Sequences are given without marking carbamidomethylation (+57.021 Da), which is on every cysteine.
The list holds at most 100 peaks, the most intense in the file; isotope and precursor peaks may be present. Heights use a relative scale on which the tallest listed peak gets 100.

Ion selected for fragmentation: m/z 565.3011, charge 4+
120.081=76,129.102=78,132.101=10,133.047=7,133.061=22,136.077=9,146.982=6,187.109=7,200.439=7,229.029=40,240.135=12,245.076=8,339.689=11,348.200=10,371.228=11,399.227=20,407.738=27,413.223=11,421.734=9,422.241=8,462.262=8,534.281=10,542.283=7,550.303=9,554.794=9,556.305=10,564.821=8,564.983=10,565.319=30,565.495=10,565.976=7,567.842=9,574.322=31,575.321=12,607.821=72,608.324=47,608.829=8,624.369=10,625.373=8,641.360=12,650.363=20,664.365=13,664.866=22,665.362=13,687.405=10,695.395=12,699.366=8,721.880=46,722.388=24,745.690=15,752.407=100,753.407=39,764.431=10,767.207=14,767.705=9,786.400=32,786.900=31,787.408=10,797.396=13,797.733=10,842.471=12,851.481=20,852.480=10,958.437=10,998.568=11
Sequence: KKIERLDTDDLDEIEKIAN, probable, 90%
Elemental formula: C96H164N26O36 | Mass error: -2.1 ppm | Cleavages seen: 8 of 18
Assignments:
| m/z | ion |
|---|---|
| 129.102 | b(2)++ |
| 133.061 | y(1) |
| 371.228 | internal KIE |
| 550.303 | b(9)++ |
| 556.305 | y(5)-H2O |
| 574.322 | y(5) |
| 575.321 | y(5) M+1 |
| 607.821 | b(10)++ |
| 608.324 | b(10)++ M+1 |
| 608.829 | b(10)++ M+2 |
| 664.365 | b(11)++ |
| 687.405 | y(6) |
| 721.880 | b(12)++ |
| 722.388 | b(12)++ M+1 |
| 786.400 | b(13)++ |
| 786.900 | b(13)++ M+1 |
| 787.408 | b(13)++ M+2 |

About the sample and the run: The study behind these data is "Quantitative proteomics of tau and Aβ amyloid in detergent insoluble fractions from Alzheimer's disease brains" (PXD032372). The sample was prepared from Homo sapiens. Conditions of this sample: material: frontal cortex; clinical group: Alzheimer's disease. The protease used was Lys-N. The instrument in this experiment was Orbitrap Eclipse; ions were fragmented by HCD.